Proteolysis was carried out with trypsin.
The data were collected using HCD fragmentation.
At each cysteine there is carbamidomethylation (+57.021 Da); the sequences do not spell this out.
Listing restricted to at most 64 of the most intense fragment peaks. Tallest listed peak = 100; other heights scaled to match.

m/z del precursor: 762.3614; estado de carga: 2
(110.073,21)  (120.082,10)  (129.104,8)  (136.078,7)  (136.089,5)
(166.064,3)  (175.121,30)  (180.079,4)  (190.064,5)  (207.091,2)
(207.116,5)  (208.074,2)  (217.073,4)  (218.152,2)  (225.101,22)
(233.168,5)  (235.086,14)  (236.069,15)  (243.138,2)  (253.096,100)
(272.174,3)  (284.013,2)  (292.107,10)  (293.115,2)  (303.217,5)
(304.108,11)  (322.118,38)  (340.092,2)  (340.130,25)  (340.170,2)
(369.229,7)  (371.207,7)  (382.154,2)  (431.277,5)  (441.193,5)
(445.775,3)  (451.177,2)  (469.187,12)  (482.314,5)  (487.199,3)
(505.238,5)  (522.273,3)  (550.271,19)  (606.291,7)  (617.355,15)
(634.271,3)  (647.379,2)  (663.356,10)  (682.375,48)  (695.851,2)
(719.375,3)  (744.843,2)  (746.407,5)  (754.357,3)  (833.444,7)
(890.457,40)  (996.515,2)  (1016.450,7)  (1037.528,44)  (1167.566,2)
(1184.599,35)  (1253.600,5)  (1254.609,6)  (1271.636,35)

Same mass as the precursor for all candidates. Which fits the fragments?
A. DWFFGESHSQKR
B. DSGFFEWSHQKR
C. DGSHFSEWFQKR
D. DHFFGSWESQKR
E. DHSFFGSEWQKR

Choice E, DHSFFGSEWQKR.

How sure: 99%
Matched peaks:
253.096	b2
1037.528	y8
890.457	y7
322.118	b3-H2O
1184.599	y9
1271.636	y10
175.121	y1
340.130	b3
225.101	a2
110.073	imm. H
617.355	y4
235.086	b2-H2O
469.187	b4-H2O
120.082	imm. F
833.444	y6
1254.609	y10-NH3
431.277	y3
746.407	y5
303.217	y2
487.199	b4
634.271	b5
695.851	y11-H2O^2+
1167.566	y9-NH3